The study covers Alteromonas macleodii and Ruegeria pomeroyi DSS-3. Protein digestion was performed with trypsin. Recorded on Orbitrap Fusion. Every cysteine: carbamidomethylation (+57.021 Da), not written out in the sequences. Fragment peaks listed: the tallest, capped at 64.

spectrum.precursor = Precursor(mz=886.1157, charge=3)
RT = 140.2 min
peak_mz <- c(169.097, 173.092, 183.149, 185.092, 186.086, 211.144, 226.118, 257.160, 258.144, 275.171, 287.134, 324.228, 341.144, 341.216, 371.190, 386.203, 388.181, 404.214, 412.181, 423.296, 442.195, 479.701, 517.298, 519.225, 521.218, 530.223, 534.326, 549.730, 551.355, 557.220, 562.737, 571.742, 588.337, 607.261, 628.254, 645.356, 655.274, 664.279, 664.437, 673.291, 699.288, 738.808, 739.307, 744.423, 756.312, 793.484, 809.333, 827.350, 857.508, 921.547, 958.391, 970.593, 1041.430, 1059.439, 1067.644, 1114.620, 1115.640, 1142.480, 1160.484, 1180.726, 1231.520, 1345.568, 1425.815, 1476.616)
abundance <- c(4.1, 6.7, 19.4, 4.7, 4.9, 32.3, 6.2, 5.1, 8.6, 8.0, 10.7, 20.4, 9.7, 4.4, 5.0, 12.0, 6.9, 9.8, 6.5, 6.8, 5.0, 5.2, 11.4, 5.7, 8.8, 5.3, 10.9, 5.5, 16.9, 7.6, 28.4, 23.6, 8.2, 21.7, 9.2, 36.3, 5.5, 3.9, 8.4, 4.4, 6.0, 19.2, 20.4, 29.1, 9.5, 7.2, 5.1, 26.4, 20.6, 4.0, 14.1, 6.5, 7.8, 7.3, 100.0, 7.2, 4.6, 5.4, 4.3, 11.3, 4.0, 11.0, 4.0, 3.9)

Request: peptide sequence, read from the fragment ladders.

The 3+ precursor at m/z 886.1157 corresponds to a neutral mass of 2655.325 Da.

y ions, from the C-terminus, starting at water plus a proton (19.018):
y2 275.171: +256.153 = perhaps K + Q (order unknown)
y3 404.214: +129.043 = E
y4 517.298: +113.084 = L/I
y5 588.337: +71.039 = A
y6 645.356: +57.019 = G
y7 744.423: +99.067 = V
y8 857.508: +113.085 = L/I
y9 970.593: +113.085 = L/I
y10 1067.644: +97.051 = P
y11 1180.726: +113.082 = L/I
y13 1425.815: +245.089 = perhaps M + N (order unknown)
Spacing between the final y ion and MH+: 1230.52 = a stretch that the mass alone does not identify

b series (read from the N-terminus; start 1.007, a proton):
b2 169.097: +168.090 = perhaps A + P (order unknown)
b4 412.181: +243.084 = perhaps D + Q, or E + N, or G + W (order unknown)
b6 628.254: +216.073 = perhaps D + T, or E + S (order unknown)
b7 699.288: +71.034 = A
b8 756.312: +57.024 = G
b9 827.350: +71.038 = A
b10 958.391: +131.041 = M
b11 1059.439: +101.048 = T
b12 1160.484: +101.045 = T
b13 1231.520: +71.036 = A
b14 1345.568: +114.048 = N
b15 1476.616: +131.048 = M

What the steps support is <gap 168.090><gap 243.084><gap 216.073>AGAMTTANMLPLLVGALE<gap 256.153>; they leave the rest open. L = Leu or Ile.

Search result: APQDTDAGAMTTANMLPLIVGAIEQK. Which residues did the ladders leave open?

168.090: AP, 168.090 by calculation
243.084: QD, 243.086 by calculation
216.073: TD, 216.075 by calculation
256.153: QK, 256.154 by calculation
Calculated mass 2655.325 Da; observed 2655.325 Da.

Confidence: confident, 98%
Explained peaks: 275.171 [y2]; 404.214 [y3]; 517.298 [y4]; 588.337 [y5]; 645.356 [y6]; 744.423 [y7]; 857.508 [y8]; 970.593 [y9]; 1067.644 [y10]; 534.326 [y10++]; 1180.726 [y11]; 1425.815 [y13]; 169.097 [b2]; 412.181 [b4]; 628.254 [b6]; 699.288 [b7]; 756.312 [b8]; 827.350 [b9]; 958.391 [b10]; 1059.439 [b11]; 1160.484 [b12]; 1231.520 [b13]; 1345.568 [b14]; 1476.616 [b15]; 257.160 [y2-H2O]; 258.144 [y2-NH3]; 386.203 [y3-H2O]; 809.333 [b9-H2O]; 1041.430 [b11-H2O]; 1142.480 [b12-H2O]; 173.092 [internal TA]; 183.149 [internal LP-CO]; 186.086 [internal AN]; 211.144 [internal LP]; 226.118 [internal PQ]; 287.134 [internal TAN]; 324.228 [internal LPL]; 341.144 [internal PQD]; 341.216 [internal IVGA]; 371.190 [internal IEQ]; 388.181 [internal TTAN]; 423.296 [internal PLIV]; 442.195 [internal PQDT]; 551.355 [internal PLIVGA]; 557.220 [internal PQDTD]